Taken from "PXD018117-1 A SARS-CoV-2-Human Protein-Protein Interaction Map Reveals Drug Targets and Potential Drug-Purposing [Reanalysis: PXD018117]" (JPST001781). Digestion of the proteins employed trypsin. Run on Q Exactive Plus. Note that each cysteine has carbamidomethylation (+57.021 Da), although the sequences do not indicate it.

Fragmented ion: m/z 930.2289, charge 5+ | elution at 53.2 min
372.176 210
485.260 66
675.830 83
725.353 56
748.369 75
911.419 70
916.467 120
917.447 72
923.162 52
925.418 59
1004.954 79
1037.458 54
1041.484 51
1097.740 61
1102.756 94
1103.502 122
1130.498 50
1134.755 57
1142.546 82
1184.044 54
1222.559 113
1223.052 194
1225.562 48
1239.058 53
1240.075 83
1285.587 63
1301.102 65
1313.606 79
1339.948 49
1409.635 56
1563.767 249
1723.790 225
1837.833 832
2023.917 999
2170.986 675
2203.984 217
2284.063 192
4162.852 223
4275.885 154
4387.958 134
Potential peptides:
  IEELFYSYATHSDKFTDGVCLFWNCNVDRYPANSIVCR, very likely
PTMs: only the fixed ones | Chemical formula: C207H300N54O63S3 | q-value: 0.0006
Peak assignments: 372.176 is b3+ | 485.260 is b4+ | 675.830 is y11++ | 725.353 is y12++ | 748.369 is y6+ | 916.467 is y8+ | 1142.546 is y18++ | 1222.559 is y19++ | 1223.052 is y19++ 13C | 1239.058 is b21++ | 1563.767 is y13+ | 1723.790 is y14+ | 1837.833 is y15+ | 2023.917 is y16+ | 2170.986 is y17+ | 2203.984 is b19+ | 2284.063 is y18+ | 4162.852 is y34+ | 4275.885 is y35+ | 4387.958 is y36-NH3+